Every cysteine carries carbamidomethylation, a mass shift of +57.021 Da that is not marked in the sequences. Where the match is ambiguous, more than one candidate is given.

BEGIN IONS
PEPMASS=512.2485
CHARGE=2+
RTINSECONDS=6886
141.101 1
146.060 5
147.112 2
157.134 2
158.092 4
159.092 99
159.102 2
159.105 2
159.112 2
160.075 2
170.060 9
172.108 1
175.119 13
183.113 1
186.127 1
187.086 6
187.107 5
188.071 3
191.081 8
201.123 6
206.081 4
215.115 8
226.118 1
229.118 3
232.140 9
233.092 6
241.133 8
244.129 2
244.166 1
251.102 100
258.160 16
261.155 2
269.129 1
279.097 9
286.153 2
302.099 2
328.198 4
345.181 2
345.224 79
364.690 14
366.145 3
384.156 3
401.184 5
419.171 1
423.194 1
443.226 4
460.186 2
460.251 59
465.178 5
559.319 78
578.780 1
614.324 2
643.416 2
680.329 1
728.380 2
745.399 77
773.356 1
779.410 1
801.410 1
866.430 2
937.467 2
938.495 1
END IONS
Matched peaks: 158.092 (y1-NH3) | 159.092 (immonium W) | 175.119 (y1) | 201.123 (internal DI-CO) | 215.115 (y2-NH3) | 229.118 (internal DI) | 232.140 (y2) | 251.102 (a2) | 258.160 (internal WV-CO) | 279.097 (b2) | 286.153 (internal WV) | 328.198 (y3-NH3) | 345.224 (y3) | 364.690 (y6-NH3++) | 401.184 (internal WVD) | 443.226 (y4-NH3) | 460.251 (y4) | 465.178 (b3) | 559.319 (y5) | 745.399 (y6)
Peptide: DYWVDIGR
Confidence in the match: 0.99
Modifications: none
Molecular formula: C47H66N12O14
Theoretical neutral mass: 1022.4821 Da
Precursor error: +0.3 ppm
Bonds covered: 6 of 7
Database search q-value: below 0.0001
Protein: Alcohol dehydrogenase (AZI87_13070, A0A161PR27)
Residues: 326-333
Organism: Bdellovibrio bacteriovorus
Observed mass: 1022.482 Da
Order not shown by the fragments: D1-Y2

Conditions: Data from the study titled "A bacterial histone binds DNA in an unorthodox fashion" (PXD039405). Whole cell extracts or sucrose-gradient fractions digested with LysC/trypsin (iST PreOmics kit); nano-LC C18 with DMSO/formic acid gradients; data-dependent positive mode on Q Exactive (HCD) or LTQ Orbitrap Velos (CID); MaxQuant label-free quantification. Conditions of this sample: organism: Bdellovibrio bacteriovorus; material: cells; extract: whole cell extract; method: Q Exactive, HCD, 120 min gradient. Protease for the digest: trypsin. Peptide fragmentation: HCD.